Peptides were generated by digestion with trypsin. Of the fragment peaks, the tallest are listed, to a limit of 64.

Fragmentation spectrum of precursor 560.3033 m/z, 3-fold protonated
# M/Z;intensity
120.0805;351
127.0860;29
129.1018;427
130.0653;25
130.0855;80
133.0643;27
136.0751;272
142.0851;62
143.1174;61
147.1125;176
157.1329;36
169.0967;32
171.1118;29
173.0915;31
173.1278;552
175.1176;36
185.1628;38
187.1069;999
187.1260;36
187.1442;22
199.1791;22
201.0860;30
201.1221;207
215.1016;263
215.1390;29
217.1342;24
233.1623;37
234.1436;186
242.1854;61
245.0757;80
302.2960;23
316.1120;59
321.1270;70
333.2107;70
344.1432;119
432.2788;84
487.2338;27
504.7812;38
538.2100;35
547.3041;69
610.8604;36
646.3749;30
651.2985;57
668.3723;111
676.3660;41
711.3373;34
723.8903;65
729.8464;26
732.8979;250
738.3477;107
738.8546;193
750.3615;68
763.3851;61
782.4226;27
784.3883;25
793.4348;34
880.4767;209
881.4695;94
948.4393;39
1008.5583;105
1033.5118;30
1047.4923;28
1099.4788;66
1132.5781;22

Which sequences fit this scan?
DVEDVLKSFVDVVSK
Assignment confidence: confident

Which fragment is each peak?
y1+ = 147.1125; y2+ = 234.1436; y3+ = 333.2107; y4+ = 432.2788; y5+ = 547.3041; y6+ = 646.3749; y7+ = 793.4348; y8+ = 880.4767; y9+ = 1008.5583; y9++ = 504.7812; y11++ = 610.8604; y12++ = 668.3723; y13++ = 732.8979; y14++ = 782.4226; b2+ = 215.1016; b3+ = 344.1432; b9+ = 1033.5118; b10+ = 1132.5781; y1-H2O+ = 129.1018; y1-NH3+ = 130.0855; y13-H2O++ = 723.8903; a2+ = 187.1069; LK internal = 242.1854; ED internal = 245.0757; immonium F = 120.0805

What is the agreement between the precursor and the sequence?
The expected m/z is 560.3014, making the error +3.3 ppm.